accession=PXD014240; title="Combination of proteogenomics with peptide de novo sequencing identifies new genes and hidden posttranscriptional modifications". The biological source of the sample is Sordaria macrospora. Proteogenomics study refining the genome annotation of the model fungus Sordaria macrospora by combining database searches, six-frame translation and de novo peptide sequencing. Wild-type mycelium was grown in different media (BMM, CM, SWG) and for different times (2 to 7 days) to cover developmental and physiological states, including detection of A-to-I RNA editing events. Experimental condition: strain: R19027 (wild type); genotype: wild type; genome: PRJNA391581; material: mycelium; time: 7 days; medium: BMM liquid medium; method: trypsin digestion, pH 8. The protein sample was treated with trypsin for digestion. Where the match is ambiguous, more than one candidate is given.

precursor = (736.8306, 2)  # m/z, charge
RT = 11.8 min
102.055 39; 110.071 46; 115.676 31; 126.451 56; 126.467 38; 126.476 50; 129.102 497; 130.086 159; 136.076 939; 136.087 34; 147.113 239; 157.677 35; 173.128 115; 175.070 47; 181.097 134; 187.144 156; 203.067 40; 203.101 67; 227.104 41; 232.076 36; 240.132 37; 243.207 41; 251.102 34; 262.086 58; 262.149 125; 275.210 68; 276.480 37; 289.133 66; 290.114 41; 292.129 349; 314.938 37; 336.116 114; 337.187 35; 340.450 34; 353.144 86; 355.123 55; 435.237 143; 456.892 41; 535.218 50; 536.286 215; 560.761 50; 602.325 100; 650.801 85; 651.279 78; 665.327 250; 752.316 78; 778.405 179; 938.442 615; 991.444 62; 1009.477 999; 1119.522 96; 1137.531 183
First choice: GDYQAC[+57.0215]IETC[+57.0215]KK (near certain, 99%)
Elemental formula: C60H97N17O22S2
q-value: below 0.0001
Species: Sordaria macrospora
Neutral mass: 1471.647 Da
Matched peaks: E immonium = 102.055, y1-H2O = 129.102, y1-NH3 = 130.086, Y immonium = 136.076, y1 = 147.113, internal AC[+57.0215] = 232.076, internal TC[+57.0215] = 262.086, y2 = 275.210, internal C[+57.0215]K = 289.133, internal YQ = 292.129, b3 = 336.116, y3 = 435.237, b5 = 535.218, y4 = 536.286, y9-NH3++ = 560.761, y10++ = 650.801, y5 = 665.327, y6 = 778.405, y7 = 938.442, y8 = 1009.477, y9-H2O = 1119.522, y9 = 1137.531